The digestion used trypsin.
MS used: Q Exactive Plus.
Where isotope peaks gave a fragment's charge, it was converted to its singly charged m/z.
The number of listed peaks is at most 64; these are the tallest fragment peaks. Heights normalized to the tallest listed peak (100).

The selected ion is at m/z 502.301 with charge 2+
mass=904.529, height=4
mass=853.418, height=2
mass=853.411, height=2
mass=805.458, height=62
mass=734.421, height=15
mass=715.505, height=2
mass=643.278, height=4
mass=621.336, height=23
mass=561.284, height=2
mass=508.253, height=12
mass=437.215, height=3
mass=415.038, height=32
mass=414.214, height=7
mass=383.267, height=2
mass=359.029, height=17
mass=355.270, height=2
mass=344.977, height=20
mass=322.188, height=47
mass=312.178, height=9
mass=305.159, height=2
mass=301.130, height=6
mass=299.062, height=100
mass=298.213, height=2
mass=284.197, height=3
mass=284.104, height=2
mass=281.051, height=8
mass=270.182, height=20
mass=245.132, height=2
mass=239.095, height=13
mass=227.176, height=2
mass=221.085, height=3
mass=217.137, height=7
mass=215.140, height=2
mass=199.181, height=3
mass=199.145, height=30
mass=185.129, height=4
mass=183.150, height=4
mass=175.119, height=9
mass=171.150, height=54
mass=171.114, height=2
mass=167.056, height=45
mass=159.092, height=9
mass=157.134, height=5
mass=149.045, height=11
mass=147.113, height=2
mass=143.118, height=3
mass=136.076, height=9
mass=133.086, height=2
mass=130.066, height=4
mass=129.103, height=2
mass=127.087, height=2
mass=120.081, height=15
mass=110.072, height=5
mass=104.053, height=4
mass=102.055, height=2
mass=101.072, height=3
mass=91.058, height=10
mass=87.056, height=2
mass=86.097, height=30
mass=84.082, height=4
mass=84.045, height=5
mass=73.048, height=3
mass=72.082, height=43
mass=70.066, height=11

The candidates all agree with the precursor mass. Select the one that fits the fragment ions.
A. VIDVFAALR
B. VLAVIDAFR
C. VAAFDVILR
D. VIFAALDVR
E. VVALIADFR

Result: E, VVALIADFR. Matched b and y ions by option: 2 for A, 7 for B, 3 for C, 2 for D and 11 for E.

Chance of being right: 0.99
Explained peaks: imm(V) = 72.082, imm(L/I) = 86.097, imm(F) = 120.081, VA-28 internal = 143.118, AL-28 internal = 157.134, VA internal = 171.114, a2 = 171.150, y1 = 175.119, AL internal = 185.129, b2 = 199.145, LI-28 internal = 199.181, LI internal = 227.176, b3 = 270.182, VAL internal = 284.197, ALI internal = 298.213, y2-17 = 305.159, y2 = 322.188, a4 = 355.270, b4 = 383.267, y3 = 437.215, y4 = 508.253, y5 = 621.336, y6 = 734.421, y7 = 805.458, y8 = 904.529